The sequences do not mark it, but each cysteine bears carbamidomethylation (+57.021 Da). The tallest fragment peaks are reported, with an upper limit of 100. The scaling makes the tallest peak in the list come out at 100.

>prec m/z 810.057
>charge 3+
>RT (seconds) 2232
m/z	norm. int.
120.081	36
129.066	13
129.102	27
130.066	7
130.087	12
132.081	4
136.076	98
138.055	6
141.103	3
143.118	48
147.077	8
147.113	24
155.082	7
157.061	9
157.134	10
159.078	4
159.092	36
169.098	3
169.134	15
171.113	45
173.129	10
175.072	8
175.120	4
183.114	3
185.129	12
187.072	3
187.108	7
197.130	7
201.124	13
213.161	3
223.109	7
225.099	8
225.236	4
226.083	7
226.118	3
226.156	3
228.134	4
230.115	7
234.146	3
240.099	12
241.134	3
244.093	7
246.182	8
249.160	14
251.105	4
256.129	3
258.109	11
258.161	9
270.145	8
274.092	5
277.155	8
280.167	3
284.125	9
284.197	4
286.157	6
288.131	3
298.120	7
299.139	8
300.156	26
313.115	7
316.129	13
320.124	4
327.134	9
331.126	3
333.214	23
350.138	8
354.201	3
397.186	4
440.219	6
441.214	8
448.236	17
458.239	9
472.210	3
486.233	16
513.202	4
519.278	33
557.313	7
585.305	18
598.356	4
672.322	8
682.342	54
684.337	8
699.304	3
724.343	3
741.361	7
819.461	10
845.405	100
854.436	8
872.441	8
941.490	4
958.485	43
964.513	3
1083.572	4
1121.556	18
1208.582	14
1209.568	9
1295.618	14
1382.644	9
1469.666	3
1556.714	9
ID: GLEWVSSISSSSSYIYYADSVK
Estimated probability: 99%
Source protein: Immunoglobulin heavy variable 3-21 (IGHV3-21, A0A0B4J1V1)
Measured neutral mass: 2427.149 Da
Residues the ladder does not order: G1-L2, S6-I8
Assigned peaks: y1-H2O at 129.102, y1-NH3 at 130.087, imm Y at 136.076, a2 at 143.118, int. SS-CO at 147.077, y1 at 147.113, int. SS-H2O at 157.061, int. AD-CO at 159.078, imm W at 159.092, int. VS-H2O at 169.098, b2 at 171.113, int. SI-CO at 173.129, int. SS at 175.072, int. SI-H2O at 183.114, int. AD at 187.072, int. VS at 187.108, int. SI at 201.124, int. SY-CO at 223.109, y2 at 246.182, int. YI-CO at 249.160, int. SY at 251.105, int. WV-CO at 258.161, int. YI at 277.155, int. WV at 286.157, int. EW-H2O at 298.120, int. YY-CO at 299.139, b3 at 300.156, int. EW at 316.129, int. YY at 327.134, y3 at 333.214, int. YAD at 350.138, int. YIY at 440.219, y4 at 448.236, a4 at 458.239, b4 at 486.233, int. YYAD at 513.202, y5 at 519.278, a5 at 557.313, b5 at 585.305, y6 at 682.342, b7-H2O at 741.361, y7 at 845.405, b8-H2O at 854.436, y8 at 958.485, y9 at 1121.556, y10 at 1208.582, y11 at 1295.618, y12 at 1382.644, y13 at 1469.666, y14 at 1556.714

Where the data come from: Material from Homo sapiens was analysed. Recorded for this sample: material: serum; clinical group: HLA-conferred type 1 diabetes risk. Peptides were produced with trypsin as the protease. Instrument = Q Exactive HF; fragmentation = HCD.